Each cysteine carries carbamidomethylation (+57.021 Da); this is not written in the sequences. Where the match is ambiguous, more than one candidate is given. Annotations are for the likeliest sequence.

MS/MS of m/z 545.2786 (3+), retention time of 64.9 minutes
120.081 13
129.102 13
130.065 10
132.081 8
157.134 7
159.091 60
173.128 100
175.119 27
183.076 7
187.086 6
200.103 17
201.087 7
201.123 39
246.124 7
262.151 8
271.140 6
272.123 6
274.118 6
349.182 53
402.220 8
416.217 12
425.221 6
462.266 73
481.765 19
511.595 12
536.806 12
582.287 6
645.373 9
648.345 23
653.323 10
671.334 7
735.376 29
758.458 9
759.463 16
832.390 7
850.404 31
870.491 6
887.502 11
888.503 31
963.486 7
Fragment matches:
W immonium 159.091
a2 173.128
y1 175.119
int(AE-18) 183.076
int(AQ) 200.103
int(AE) 201.087
b2 201.123
int(SW-28) 246.124
y2 262.151
int(AQA) 271.140
int(AEA) 272.123
int(SW) 274.118
y3 349.182
y4 462.266
y14^3 511.595
y10^2 582.287
y5 648.345
b7-18 653.323
b7 671.334
y6 735.376
y7-18 832.390
y7 850.404
y8 963.486
Peptide candidates:
- TVAQAEALDSWLSSR (confidence 99%)
Formula: C70H112N20O25 | Backbone bonds with an ion: 11 of 14 | Precursor neutral mass: 1632.814 Da | Order not shown by the fragments: A3-A5, E6-A7

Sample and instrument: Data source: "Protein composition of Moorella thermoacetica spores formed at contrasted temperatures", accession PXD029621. Species sampled: Moorella thermoacetica ATCC 39073. Spores lysed by bead beating, proteins given a short SDS-PAGE migration and in-gel trypsin digestion; nanoLC C18 75-min gradient on a Q Exactive Plus, data-dependent HCD, label-free spectral counting. The enzyme used for digestion was trypsin. Setup: Exactive Plus, HCD.